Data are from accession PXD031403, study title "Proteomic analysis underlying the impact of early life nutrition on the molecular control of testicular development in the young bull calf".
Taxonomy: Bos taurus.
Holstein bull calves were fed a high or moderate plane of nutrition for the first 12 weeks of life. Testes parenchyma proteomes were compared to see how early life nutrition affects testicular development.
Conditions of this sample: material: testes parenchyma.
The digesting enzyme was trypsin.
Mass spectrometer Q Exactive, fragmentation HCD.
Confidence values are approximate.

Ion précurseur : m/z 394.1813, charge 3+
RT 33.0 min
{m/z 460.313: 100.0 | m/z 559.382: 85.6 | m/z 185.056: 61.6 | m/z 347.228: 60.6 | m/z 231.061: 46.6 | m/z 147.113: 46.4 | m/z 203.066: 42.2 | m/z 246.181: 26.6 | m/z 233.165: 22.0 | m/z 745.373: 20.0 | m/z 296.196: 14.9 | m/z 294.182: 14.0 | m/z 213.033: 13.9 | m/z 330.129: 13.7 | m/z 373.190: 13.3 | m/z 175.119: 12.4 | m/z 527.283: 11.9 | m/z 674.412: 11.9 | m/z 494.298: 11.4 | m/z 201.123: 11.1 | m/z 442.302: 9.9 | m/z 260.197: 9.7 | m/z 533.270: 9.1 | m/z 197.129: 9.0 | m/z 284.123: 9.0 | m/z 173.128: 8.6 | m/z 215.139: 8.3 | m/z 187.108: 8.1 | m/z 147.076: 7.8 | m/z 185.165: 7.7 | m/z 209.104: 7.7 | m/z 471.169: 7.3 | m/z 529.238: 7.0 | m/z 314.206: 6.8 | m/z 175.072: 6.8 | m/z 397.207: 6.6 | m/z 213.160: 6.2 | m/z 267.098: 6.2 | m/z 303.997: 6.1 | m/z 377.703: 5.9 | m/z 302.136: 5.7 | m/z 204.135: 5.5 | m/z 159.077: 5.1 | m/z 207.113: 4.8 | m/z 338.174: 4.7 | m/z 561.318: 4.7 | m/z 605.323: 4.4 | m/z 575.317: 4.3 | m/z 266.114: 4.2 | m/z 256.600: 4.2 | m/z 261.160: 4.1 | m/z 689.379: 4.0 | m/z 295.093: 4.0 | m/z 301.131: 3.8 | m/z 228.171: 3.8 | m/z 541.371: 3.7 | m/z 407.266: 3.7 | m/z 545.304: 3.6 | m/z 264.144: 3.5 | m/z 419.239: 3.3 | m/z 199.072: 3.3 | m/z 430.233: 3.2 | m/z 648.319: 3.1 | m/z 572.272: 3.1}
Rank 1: AHM[Oxidation]DSESLFK (fairly high)
Modified residues: oxidation on M3 | Formula: C50H77N13O18S | Theoretical neutral mass: 1179.5230 Da | Mass error: -0.8 ppm | Matched intensity: 11% | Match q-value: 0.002 | Residues the ladder does not order: A1-H2, M3-D4, S5-E6
Ions assigned:
y1 147.113
y2 294.182
y3 407.266
y3++ 204.135
y4 494.298
b2 209.104
b4 471.169